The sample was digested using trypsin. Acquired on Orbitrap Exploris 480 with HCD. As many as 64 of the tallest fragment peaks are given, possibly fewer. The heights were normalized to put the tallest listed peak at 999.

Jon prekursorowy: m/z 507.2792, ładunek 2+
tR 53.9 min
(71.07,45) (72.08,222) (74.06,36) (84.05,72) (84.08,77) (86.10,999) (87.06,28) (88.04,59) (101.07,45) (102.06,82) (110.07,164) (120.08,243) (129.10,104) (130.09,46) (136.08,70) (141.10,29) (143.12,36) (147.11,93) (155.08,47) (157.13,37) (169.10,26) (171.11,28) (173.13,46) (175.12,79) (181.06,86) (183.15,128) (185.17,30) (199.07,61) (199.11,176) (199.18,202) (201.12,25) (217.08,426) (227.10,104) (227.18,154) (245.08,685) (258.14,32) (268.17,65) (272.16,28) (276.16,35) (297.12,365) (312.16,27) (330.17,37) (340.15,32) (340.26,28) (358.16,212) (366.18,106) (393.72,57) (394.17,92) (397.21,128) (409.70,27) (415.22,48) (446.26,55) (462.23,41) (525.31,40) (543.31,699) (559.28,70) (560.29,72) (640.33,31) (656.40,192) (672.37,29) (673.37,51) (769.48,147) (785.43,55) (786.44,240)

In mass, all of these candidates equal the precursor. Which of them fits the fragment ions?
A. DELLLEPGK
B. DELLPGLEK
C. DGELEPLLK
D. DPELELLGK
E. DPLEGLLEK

Select B (DELLPGLEK).

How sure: 0.99
Matched peaks: 147.11 is y1, 276.16 is y2, 446.26 is y4, 543.31 is y5, 272.16 is y5(2+), 656.40 is y6, 769.48 is y7, 245.08 is b2, 358.16 is b3, 129.10 is y1-H2O, 130.09 is y1-NH3, 258.14 is y2-H2O, 525.31 is y5-H2O, 340.15 is b3-H2O, 88.04 is a1, 217.08 is a2, 330.17 is a3, 143.12 is GL-CO internal, 155.08 is PG internal, 171.11 is GL internal, 199.18 is LL-CO internal, 227.18 is LL internal, 268.17 is LPG internal, 397.21 is PGLE internal, 84.05 is imm. E-H2O, 84.08 is imm. K-NH3, 86.10 is imm. L/I, 102.06 is imm. E